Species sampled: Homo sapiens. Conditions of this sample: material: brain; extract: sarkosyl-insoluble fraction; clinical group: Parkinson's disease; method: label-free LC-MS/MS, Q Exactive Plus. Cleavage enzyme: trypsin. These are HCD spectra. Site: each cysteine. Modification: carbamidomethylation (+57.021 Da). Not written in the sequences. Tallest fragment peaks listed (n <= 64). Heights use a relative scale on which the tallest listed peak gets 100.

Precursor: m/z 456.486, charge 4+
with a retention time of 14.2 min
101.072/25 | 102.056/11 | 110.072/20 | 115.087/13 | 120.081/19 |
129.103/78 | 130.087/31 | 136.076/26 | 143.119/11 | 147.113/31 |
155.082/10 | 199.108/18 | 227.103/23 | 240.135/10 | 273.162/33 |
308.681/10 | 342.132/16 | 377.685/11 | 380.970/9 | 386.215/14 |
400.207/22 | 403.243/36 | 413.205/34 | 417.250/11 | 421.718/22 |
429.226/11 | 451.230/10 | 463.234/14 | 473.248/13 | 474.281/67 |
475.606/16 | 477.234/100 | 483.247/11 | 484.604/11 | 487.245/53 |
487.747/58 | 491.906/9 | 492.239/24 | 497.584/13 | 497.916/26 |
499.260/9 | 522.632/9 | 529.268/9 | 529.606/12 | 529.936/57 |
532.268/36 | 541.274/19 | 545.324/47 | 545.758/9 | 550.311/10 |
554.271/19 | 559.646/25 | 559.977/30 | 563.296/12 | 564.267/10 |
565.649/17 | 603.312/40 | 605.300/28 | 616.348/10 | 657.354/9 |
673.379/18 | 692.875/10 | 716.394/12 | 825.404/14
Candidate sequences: {"SSRHTQGAQPGLADQAAK": "90%"}
Modified residues: none
Cleavages seen: 8 of 17
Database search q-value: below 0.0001
Taxon: Homo sapiens
Measured neutral mass: 1821.915 Da
Order not fixed by the main ion series: S1-G7, P10-G11, Q15-A17
What each peak is:
101.072/25 <immonium Q> | 102.056/11 <?> | 110.072/20 <immonium H> | 115.087/13 <?> | 120.081/19 <?> |
129.103/78 <y1-H2O> | 130.087/31 <y1-NH3> | 136.076/26 <?> | 143.119/11 <?> | 147.113/31 <y1> |
155.082/10 <?> | 199.108/18 <?> | 227.103/23 <?> | 240.135/10 <?> | 273.162/33 <?> |
308.681/10 <?> | 342.132/16 <?> | 377.685/11 <b7²⁺> | 380.970/9 <?> | 386.215/14 <?> |
400.207/22 <?> | 403.243/36 <?> | 413.205/34 <b8²⁺> | 417.250/11 <y4> | 421.718/22 <?> |
429.226/11 <?> | 451.230/10 <?> | 463.234/14 <?> | 473.248/13 <?> | 474.281/67 <?> |
475.606/16 <?> | 477.234/100 <b9²⁺> | 483.247/11 <?> | 484.604/11 <?> | 487.245/53 <?> |
487.747/58 <?> | 491.906/9 <?> | 492.239/24 <?> | 497.584/13 <?> | 497.916/26 <?> |
499.260/9 <?> | 522.632/9 <?> | 529.268/9 <?> | 529.606/12 <?> | 529.936/57 <?> |
532.268/36 <y5> | 541.274/19 <?> | 545.324/47 <?> | 545.758/9 <b11-NH3²⁺> | 550.311/10 <?> |
554.271/19 <b11²⁺> | 559.646/25 <?> | 559.977/30 <?> | 563.296/12 <?> | 564.267/10 <?> |
565.649/17 <?> | 603.312/40 <y6> | 605.300/28 <?> | 616.348/10 <?> | 657.354/9 <?> |
673.379/18 <?> | 692.875/10 <?> | 716.394/12 <y7> | 825.404/14 <b8>